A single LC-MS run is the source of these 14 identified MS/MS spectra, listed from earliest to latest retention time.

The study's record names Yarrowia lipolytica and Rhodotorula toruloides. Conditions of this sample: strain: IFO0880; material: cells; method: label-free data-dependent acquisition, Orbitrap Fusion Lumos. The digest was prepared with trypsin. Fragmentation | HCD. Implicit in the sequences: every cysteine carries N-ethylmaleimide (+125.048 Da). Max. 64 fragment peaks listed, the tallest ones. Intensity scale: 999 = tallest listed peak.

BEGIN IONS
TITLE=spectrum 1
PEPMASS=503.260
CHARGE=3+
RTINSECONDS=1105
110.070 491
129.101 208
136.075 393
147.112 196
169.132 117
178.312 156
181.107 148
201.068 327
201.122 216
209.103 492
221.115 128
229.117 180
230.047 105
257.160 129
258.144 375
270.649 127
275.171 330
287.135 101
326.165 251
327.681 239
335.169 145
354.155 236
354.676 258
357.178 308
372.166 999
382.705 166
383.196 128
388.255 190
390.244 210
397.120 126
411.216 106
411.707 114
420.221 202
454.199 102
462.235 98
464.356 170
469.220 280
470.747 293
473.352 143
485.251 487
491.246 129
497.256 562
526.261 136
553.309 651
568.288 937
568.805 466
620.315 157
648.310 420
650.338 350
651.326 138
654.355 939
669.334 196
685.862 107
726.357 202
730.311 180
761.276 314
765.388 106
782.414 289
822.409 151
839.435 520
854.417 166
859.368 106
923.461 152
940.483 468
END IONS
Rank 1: HAYPVTGQTYSRK
Match confidence: 99%
Annotated peaks: 372.166 = b3 | 654.355 = y5 | 568.288 = b5 | 553.309 = y4 | 497.256 = parent-H2O(3+) | 839.435 = y7 | 209.103 = b2 | 110.070 = imm(H) | 940.483 = y8 | 568.805 = y10(2+) | 136.075 = imm(Y) | 258.144 = internal VTG | 650.338 = y11(2+) | 470.747 = y8(2+) | 782.414 = y6 | 469.220 = b4 | 354.676 = b7-H2O(2+) | 326.165 = b6-H2O(2+) | 327.681 = y5(2+) | 354.155 = b3-H2O | 201.122 = internal VT | 390.244 = y3 | 129.101 = y1-H2O | 420.221 = y7(2+) | 726.357 = b7 | 147.112 = y1 | 669.334 = b6 | 854.417 = b8 | 382.705 = y6-H2O(2+) | 923.461 = y8-NH3 | 822.409 = y7-NH3 | 181.107 = a2 | 335.169 = b6(2+) | 651.326 = b6-H2O | 383.196 = y6-NH3(2+) | 411.707 = y7-NH3(2+) | 685.862 = y12(2+) | 765.388 = y6-NH3 | 411.216 = y7-H2O(2+) | 287.135 = internal TGQ | 462.235 = y8-NH3(2+)

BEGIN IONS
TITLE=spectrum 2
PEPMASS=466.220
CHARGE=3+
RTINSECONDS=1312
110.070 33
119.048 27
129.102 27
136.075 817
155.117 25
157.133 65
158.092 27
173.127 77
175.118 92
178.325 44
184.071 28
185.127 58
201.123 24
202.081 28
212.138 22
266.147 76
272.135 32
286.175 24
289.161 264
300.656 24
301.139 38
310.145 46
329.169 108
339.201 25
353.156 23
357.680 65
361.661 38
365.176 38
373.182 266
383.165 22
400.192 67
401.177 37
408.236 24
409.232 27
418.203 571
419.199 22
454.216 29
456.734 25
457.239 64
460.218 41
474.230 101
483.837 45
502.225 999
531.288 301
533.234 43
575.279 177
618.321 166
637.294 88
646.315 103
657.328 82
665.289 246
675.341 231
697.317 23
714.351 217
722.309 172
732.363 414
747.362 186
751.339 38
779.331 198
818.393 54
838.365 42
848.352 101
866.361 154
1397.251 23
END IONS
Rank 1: RTDEYGGSLENR
Match confidence: 85%
Other candidates: RTDEYGGSIENR, probability 10%
Annotated peaks for the first candidate: 502.225 = b4 | 136.075 = imm(Y) | 418.203 = y3 | 732.363 = y7 | 531.288 = y4 | 373.182 = b3 | 289.161 = y2 | 665.289 = b5 | 675.341 = y6 | 714.351 = y7-H2O | 779.331 = b7 | 722.309 = b6 | 618.321 = y5 | 866.361 = b8 | 329.169 = y6-H2O(2+) | 848.352 = b8-H2O | 474.230 = a4 | 175.118 = y1 | 637.294 = a5 | 657.328 = y6-H2O | 173.127 = internal SL-CO | 266.147 = y4(2+) | 400.192 = y3-H2O | 357.680 = y7-H2O(2+) | 838.365 = a8 | 460.218 = parent-H2O(3+) | 361.661 = b6(2+) | 751.339 = a7 | 401.177 = y3-NH3 | 272.135 = y2-NH3 | 184.071 = internal GGS-H2O | 202.081 = internal GGS | 158.092 = y1-NH3 | 201.123 = internal SL | 300.656 = y5-H2O(2+)
Likely also present: LATAGVEDR (2+), giving 185.127 = b2 | 286.175 = b3 | 575.279 = y5 | 646.315 = y6 | 747.362 = y7 | 818.393 = y8

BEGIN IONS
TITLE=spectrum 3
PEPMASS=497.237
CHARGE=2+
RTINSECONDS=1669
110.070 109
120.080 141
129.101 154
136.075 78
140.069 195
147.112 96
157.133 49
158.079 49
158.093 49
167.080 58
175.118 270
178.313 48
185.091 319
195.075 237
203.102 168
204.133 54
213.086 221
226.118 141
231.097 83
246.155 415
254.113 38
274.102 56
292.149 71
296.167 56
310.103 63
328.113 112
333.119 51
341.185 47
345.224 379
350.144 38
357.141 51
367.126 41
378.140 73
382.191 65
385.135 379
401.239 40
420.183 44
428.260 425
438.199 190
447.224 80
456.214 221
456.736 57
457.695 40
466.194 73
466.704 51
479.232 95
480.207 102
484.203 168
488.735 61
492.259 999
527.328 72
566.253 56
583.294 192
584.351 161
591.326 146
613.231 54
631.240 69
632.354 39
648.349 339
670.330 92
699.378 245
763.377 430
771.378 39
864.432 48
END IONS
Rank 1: ETDGVM(ox)VAR
Match confidence: 99%
Annotated peaks: 492.259 = y4 | 763.377 = y7 | 428.260 = y4-CH4SO | 246.155 = y2 | 345.224 = y3 | 385.135 = b4-H2O | 648.349 = y6 | 175.118 = y1 | 699.378 = y7-CH4SO | 213.086 = b2-H2O | 484.203 = b5-H2O | 203.102 = a2 | 584.351 = y6-CH4SO | 591.326 = y5 | 328.113 = b3-H2O | 231.097 = b2 | 527.328 = y5-CH4SO | 631.240 = b6-H2O | 382.191 = y7(2+) | 274.102 = internal TDG | 296.167 = y5(2+) | 158.093 = y1-NH3

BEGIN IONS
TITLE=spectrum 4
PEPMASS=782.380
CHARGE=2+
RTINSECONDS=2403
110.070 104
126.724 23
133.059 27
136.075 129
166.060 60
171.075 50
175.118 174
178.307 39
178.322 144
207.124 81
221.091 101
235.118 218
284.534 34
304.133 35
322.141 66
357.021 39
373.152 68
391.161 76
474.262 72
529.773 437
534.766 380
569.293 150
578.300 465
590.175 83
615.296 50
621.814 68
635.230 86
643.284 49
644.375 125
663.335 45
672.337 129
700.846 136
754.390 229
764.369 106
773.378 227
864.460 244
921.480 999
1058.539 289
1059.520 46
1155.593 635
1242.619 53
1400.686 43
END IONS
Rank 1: YGTSPHGGYGLGLER
Match confidence: 99%
Annotated peaks: 921.480 = y9 | 1155.593 = y11 | 578.300 = y11(2+) | 529.773 = y10(2+) | 1058.539 = y10 | 864.460 = y8 | 773.378 = parent-H2O(2+) | 235.118 = internal PH | 175.118 = y1 | 569.293 = y11-H2O(2+) | 700.846 = y14(2+) | 672.337 = y13(2+) | 136.075 = imm(Y) | 644.375 = y6 | 110.070 = imm(H) | 221.091 = b2 | 207.124 = internal PH-CO | 391.161 = b4-H2O | 474.262 = y4 | 621.814 = y12(2+) | 322.141 = b3 | 1242.619 = y12 | 643.284 = b6 | 663.335 = y13-H2O(2+) | 1400.686 = y14 | 304.133 = b3-H2O

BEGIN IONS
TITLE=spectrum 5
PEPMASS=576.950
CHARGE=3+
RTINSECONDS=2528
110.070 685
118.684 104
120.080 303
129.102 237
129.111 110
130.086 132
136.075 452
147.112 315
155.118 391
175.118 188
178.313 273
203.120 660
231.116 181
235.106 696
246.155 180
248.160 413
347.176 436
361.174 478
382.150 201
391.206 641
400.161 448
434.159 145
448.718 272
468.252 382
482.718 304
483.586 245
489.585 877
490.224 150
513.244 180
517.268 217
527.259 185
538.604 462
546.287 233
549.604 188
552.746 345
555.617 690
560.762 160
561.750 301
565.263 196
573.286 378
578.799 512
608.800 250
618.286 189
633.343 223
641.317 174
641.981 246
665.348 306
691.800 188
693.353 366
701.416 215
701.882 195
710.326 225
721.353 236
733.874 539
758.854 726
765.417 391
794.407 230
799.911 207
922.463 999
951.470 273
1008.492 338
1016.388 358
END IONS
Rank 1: DFHLAHGGEGTIM(ox)VTK
Match confidence: 99%
Annotated peaks: 489.585 = y14(3+) | 235.106 = a2 | 555.617 = parent-CH4SO(3+) | 110.070 = imm(H) | 733.874 = y14(2+) | 361.174 = b6(2+) | 538.604 = y15(3+) | 400.161 = b3 | 248.160 = y2 | 765.417 = y7 | 573.286 = y11(2+) | 552.746 = b11-H2O(2+) | 1008.492 = y10 | 147.112 = y1 | 665.348 = y13(2+) | 482.718 = b9(2+) | 120.080 = imm(F) | 561.750 = b11(2+) | 951.470 = y9 | 608.800 = y12(2+) | 129.102 = y1-H2O | 721.353 = b6 | 633.343 = y13-CH4SO(2+) | 701.416 = y7-CH4SO | 382.150 = b3-H2O | 618.286 = b12(2+) | 691.800 = b13(2+) | 513.244 = b4 | 130.086 = y1-NH3
Likely also present: VMGATFVQDGK (2+), giving 231.116 = b2 | 546.287 = y5 | 693.353 = y6 | 794.407 = y7 | 922.463 = y9

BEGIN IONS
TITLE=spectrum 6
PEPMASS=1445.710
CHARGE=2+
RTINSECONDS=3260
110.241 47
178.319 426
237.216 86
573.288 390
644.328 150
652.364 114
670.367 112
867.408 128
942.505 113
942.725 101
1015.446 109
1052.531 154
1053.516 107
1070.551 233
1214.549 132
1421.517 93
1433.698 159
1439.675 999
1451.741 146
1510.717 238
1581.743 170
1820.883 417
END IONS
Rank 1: ELLTNVGSGAGAPAAAAPGAGAAAGGDAAPAEEK
Match confidence: 90%
Annotated peaks: 1439.675 = y17 | 1820.883 = y22 | 573.288 = y5 | 1510.717 = y18 | 1070.551 = b12 | 1581.743 = y19 | 1052.531 = b12-H2O | 644.328 = y6 | 1451.741 = b17 | 1214.549 = y14 | 652.364 = b6-H2O | 942.505 = b10 | 670.367 = b6 | 1053.516 = b12-NH3

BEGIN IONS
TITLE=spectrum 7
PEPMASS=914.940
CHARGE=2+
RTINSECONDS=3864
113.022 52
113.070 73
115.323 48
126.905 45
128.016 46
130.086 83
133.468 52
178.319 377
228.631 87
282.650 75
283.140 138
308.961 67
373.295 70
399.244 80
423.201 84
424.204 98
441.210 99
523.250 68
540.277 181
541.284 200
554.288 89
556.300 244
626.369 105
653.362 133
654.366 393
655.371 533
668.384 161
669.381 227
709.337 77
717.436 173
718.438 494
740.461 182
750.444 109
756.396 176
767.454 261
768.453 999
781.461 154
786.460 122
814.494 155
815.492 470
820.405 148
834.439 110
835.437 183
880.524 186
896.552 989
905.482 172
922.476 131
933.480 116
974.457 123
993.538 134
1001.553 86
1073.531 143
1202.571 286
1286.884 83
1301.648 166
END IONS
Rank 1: GMEPLVEVNNAEELER
Match confidence: 90%
Annotated peaks: 1202.571 = y10 | 756.396 = y13(2+) | 1301.648 = y11 | 1073.531 = y9 | 974.457 = y8 | 399.244 = y3-H2O

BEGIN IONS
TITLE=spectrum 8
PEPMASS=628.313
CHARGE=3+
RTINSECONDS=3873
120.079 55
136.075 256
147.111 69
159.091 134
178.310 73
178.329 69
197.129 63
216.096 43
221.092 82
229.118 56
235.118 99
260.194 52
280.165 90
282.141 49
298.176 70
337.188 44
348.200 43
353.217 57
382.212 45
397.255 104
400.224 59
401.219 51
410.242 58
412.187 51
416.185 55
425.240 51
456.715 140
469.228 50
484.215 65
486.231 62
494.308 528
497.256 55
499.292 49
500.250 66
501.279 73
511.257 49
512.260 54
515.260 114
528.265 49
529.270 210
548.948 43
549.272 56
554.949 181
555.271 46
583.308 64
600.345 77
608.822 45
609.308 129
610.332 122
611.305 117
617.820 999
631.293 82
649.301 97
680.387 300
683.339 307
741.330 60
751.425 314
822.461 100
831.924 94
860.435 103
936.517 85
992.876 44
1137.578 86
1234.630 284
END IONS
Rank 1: YGPSLMPGGSNAAWPHIK
Match confidence: 99%
Annotated peaks: 617.820 = y12(2+) | 494.308 = y4 | 751.425 = y6 | 683.339 = y13(2+) | 680.387 = y5 | 1234.630 = y12 | 136.075 = imm(Y) | 554.949 = y16(3+) | 159.091 = imm(W) | 609.308 = y12-NH3(2+) | 397.255 = y3 | 860.435 = y17(2+) | 822.461 = y7 | 235.118 = internal PH | 649.301 = b6 | 831.924 = y16(2+) | 280.165 = internal PSL-H2O | 1137.578 = y11 | 221.092 = b2 | 631.293 = b6-H2O | 298.176 = internal PSL | 147.111 = y1 | 500.250 = b5-H2O | 484.215 = internal PGGSNA | 260.194 = y2 | 348.200 = internal PHI

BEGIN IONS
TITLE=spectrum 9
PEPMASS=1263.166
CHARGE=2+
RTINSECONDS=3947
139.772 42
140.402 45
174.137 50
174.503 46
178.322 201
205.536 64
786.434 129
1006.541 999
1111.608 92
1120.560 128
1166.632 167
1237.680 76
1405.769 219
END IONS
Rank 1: TDSPLPPNAVQPAAPSPVPLTEAQK
Match confidence: 90%
Annotated peaks: 1006.541 = y20(2+) | 1405.769 = y14 | 1166.632 = y11 | 786.434 = y7 | 1120.560 = b11 | 1111.608 = y22(2+) | 1237.680 = y12

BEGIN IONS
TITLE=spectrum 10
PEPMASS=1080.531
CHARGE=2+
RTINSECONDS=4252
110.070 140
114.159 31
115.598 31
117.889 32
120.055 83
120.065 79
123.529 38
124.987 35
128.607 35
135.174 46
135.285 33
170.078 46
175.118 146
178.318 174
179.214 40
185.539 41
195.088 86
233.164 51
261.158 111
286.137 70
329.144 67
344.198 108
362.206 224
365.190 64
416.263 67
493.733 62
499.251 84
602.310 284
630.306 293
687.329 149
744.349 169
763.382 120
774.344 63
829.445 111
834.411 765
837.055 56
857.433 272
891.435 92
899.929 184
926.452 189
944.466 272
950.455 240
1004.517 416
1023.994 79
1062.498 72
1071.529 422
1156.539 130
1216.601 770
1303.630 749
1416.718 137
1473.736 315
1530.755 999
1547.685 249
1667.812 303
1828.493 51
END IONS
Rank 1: IFTMHGGLSPDLQSMEQIR
Match confidence: 99%
Annotated peaks: 1530.755 = y14 | 1216.601 = y10 | 834.411 = y15(2+) | 1303.630 = y11 | 1071.529 = parent-H2O(2+) | 1004.517 = y8 | 1473.736 = y13 | 1667.812 = y15 | 630.306 = b5 | 602.310 = a5 | 857.433 = b8 | 944.466 = b9 | 950.455 = y17(2+) | 362.206 = b3 | 926.452 = b9-H2O | 899.929 = y16(2+) | 744.349 = b7 | 687.329 = b6 | 175.118 = y1 | 110.070 = imm(H) | 1416.718 = y12 | 1156.539 = b11 | 763.382 = y6 | 261.158 = b2 | 344.198 = b3-H2O | 891.435 = y7 | 195.088 = internal HG | 1023.994 = y18(2+) | 416.263 = y3 | 365.190 = internal HGGL | 233.164 = a2

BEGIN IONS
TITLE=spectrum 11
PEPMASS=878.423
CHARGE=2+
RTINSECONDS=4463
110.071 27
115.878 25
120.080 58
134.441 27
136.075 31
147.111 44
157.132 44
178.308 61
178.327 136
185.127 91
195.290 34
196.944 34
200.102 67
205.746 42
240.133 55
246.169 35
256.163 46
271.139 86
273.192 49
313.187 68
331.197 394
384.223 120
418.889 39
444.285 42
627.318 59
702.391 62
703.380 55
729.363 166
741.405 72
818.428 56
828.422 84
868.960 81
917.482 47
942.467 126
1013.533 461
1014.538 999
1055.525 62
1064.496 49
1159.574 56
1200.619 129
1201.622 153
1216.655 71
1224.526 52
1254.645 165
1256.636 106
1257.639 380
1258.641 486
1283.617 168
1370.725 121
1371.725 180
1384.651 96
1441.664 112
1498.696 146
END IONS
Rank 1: GSLGGTCLNVGCIPSK
Match confidence: 99%
Annotated peaks: 331.197 = y3 | 1283.617 = y10 | 729.363 = y6 | 1498.696 = y13 | 942.467 = y8 | 1441.664 = y12 | 1384.651 = y11 | 271.139 = internal NVG | 828.422 = y7 | 313.187 = y3-H2O | 240.133 = b3-H2O | 147.111 = y1 | 444.285 = y4
Likely also present: IAAQLGWPVDASANALR (2+), giving 185.127 = b2 | 256.163 = b3 | 384.223 = b4 | 1013.533 = y10 | 1256.636 = y12

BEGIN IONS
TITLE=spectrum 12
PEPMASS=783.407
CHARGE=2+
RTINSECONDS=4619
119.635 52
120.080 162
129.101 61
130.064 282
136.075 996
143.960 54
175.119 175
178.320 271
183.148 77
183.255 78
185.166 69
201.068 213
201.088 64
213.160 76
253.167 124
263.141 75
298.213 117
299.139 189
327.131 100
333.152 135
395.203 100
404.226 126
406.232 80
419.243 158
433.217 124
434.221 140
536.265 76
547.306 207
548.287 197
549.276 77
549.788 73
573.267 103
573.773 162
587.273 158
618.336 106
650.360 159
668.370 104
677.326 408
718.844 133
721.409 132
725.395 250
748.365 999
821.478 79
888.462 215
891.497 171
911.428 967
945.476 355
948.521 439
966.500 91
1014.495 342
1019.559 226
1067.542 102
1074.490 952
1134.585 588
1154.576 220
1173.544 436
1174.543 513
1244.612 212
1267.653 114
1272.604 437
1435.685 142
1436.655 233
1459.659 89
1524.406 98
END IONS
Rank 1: FAGGVDAGGLAAALGRY
Match confidence: 99%
Annotated peaks: 136.075 = imm(Y) | 1134.585 = y12 | 948.521 = y10 | 1019.559 = y11 | 891.497 = y9 | 120.080 = imm(F) | 650.360 = y6 | 333.152 = b4 | 395.203 = y3

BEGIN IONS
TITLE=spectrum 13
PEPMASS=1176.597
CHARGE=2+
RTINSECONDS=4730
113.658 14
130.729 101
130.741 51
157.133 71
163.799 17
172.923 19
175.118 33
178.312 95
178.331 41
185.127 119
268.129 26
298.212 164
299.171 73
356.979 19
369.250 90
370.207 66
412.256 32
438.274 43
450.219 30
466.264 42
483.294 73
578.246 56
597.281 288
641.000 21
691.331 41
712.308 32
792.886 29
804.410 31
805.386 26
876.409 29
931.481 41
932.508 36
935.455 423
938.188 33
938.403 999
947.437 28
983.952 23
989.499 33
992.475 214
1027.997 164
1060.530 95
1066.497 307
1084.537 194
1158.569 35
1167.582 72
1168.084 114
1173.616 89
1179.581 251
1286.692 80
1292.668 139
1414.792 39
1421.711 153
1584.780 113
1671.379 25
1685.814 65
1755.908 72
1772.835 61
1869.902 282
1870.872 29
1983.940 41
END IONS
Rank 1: AILANPSTYEILKPEDFGMSR
Match confidence: 99%
Annotated peaks: 938.403 = y8 | 935.455 = y16(2+) | 1066.497 = y9 | 597.281 = y5 | 1869.902 = y16 | 1179.581 = y10 | 992.475 = y17(2+) | 1084.537 = y19(2+) | 1027.997 = y18(2+) | 298.212 = b3 | 1421.711 = y12 | 1292.668 = y11 | 185.127 = b2 | 1168.084 = parent-NH3(2+) | 1584.780 = y13 | 1060.530 = b10 | 369.250 = b4 | 1173.616 = b11 | 1286.692 = b12 | 299.171 = internal LAN | 483.294 = b5 | 1167.582 = parent-H2O(2+) | 1755.908 = b16 | 157.133 = a2 | 1685.814 = y14 | 1772.835 = y15 | 578.246 = internal PSTYE | 466.264 = b5-NH3 | 931.481 = b9 | 691.331 = internal PSTYEI | 1983.940 = y17 | 1414.792 = b13 | 175.118 = y1 | 412.256 = internal ILAN | 712.308 = y6 | 450.219 = y4 | 792.886 = y13(2+) | 983.952 = y17-NH3(2+)

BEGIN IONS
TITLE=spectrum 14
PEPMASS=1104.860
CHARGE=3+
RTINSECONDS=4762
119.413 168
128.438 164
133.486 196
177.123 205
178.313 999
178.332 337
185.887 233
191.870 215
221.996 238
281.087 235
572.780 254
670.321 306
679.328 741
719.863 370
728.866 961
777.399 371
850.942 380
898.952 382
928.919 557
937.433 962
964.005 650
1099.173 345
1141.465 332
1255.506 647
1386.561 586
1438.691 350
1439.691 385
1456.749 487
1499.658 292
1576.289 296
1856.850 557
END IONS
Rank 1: QIEHLNSAHNVNVPFILMNSFNTDDDTAR
Match confidence: 90%
Annotated peaks: 728.866 = b13(2+) | 679.328 = b12(2+) | 964.005 = b17(2+) | 1255.506 = y11 | 1386.561 = y12 | 928.919 = y16(2+) | 1856.850 = y16 | 1456.749 = b13 | 1439.691 = b13-NH3 | 898.952 = b16-NH3(2+) | 850.942 = b15(2+) | 777.399 = b14(2+) | 719.863 = b13-H2O(2+) | 1438.691 = b13-H2O | 1099.173 = parent-NH3(3+) | 1141.465 = y10 | 670.321 = b12-H2O(2+) | 1499.658 = y13 | 572.780 = b10(2+)